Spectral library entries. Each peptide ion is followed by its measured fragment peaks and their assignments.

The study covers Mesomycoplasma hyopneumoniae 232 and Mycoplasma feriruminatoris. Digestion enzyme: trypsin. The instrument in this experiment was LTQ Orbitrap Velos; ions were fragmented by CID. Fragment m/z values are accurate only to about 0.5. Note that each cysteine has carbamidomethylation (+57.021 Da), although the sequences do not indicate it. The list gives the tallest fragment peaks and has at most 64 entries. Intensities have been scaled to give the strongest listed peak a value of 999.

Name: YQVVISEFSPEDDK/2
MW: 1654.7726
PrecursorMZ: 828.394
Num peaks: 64
275.10 22 b2-NH3
292.08 200 b2
293.10 24
327.26 18
377.19 39 y3
391.17 195 b3
392.23 26 b3 M+1
405.20 31
423.28 21
444.52 17
457.15 47
459.35 35
462.34 46 a4
473.29 17 b4-NH3
475.34 35
490.24 101 b4
504.20 70
544.21 21
558.28 38
559.32 24
567.23 16
575.29 42 a5
585.30 25
586.43 35 b5-NH3
589.32 25
603.26 545 y5
604.26 84 y5 M+1
655.38 21
672.35 57
673.42 27
675.17 16
688.31 55
690.24 463 y6
691.34 105 y6 M+1
706.44 27
736.35 25
737.75 23
750.50 24
774.46 16
783.15 17
835.48 23
837.38 117 y7
838.43 28 y7 M+1
853.51 26
922.52 17
948.44 65
949.50 37
966.40 284 y8
967.42 99 y8 M+1
1035.59 117 b9-H2O
1036.50 57
1053.46 999 y9 or b9
1054.45 313
1148.50 25 y10-H2O
1149.60 17 y10-H2O M+1
1166.54 480 y10
1167.61 200 y10 M+1
1265.60 311 y11
1266.61 187 y11 M+1
1279.73 17
1364.72 313 y12
1365.70 155 y12 M+1
1394.63 34 b12
1509.85 19
Estimated confidence: 99%

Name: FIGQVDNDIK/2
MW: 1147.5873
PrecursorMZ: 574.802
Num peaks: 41
186.18 11
233.14 294 a2
234.15 39
260.18 85 y2
261.13 166 b2
262.20 18
299.16 11
318.16 15 b3
335.21 18
375.25 15 y3
418.23 15
429.30 15
444.91 26 y8++
446.24 62 b4
489.26 48 y4
500.33 16
501.41 70 y9++
506.52 42
510.07 12
517.33 21 a5
528.27 44 b5-NH3
529.28 11 b5-NH3 M+1
544.01 10
545.34 40 b5
546.38 15 b5 M+1
594.34 13
604.32 210 y5
605.32 48 y5 M+1
660.43 25 b6
703.40 240 y6
704.36 71 y6 M+1
831.47 55 y7
832.51 18 y7 M+1
854.39 22
871.45 79
872.36 24
888.43 999 y8
889.47 495
890.40 29
1002.47 28 b9
1003.52 17 b9 M+1
Estimated confidence: 99%

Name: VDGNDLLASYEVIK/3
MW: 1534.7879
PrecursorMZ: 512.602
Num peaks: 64
215.12 66 b2
282.19 78
293.61 93
307.77 75
325.33 89
364.21 354 b7++
369.58 202
370.19 79
390.48 62
396.18 303
397.00 114
399.61 520 b8++
405.25 646 y7++
412.47 72
438.06 54
443.23 140 b9++
452.84 357
461.81 357 y8++
464.02 65
466.16 114
467.15 56
468.22 57
470.37 70 y4-H2O
475.96 59
477.29 57
480.30 65
482.24 64
483.20 116 b5-H2O
484.15 157 b5-NH3
485.20 80
488.41 91 y4
579.21 63
593.38 78
596.14 174
597.19 335
614.28 967 b6
615.30 166 b6 M+1
639.04 154 b12++
651.38 479 y5
652.42 239 y5 M+1
661.64 103 y12++
695.55 185 b13++
709.66 174
710.33 352
718.82 69 y13++
724.44 220
725.47 65
727.36 518 b7
728.41 84 b7 M+1
738.39 872 y6
739.33 150 y6 M+1
768.36 138
791.44 395
792.48 113
797.46 69
798.45 198 b8
809.46 999 y7
810.47 205 y7 M+1
823.49 62
867.41 58 b9-H2O
904.40 259
905.51 73
922.59 156 y8
1276.58 62 b12
Estimated confidence: 99%

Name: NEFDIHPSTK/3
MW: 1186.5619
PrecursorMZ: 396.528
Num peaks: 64
185.04 42
186.13 20
198.98 17
213.16 22
216.24 86
226.05 68
242.90 16
244.03 82 b2
251.20 31
269.18 25
285.20 64
287.11 19
296.82 20
318.78 17
339.11 24
341.75 393 y6++
342.86 17
346.14 27
347.40 29
348.16 22
350.88 24
351.86 16
352.58 21
354.39 21
356.18 28
357.08 49
358.24 34
359.37 25
360.39 37
361.71 76
363.06 18
364.19 23
365.28 201
366.42 32
367.47 40
368.77 45
369.83 34
371.16 89
399.30 176 y7++
432.21 151 y4
433.20 30 y4 M+1
463.78 38
471.25 24
472.85 999 y8++
473.82 31
479.43 36
486.46 17
504.21 23
506.16 48 b4
512.25 16
513.36 31
528.42 65
537.14 53
537.82 29
542.37 75
556.36 28
563.29 16
569.33 30 y5
576.30 26
577.31 86
578.30 90
579.24 19
585.37 20
685.30 16
Estimated confidence: 99%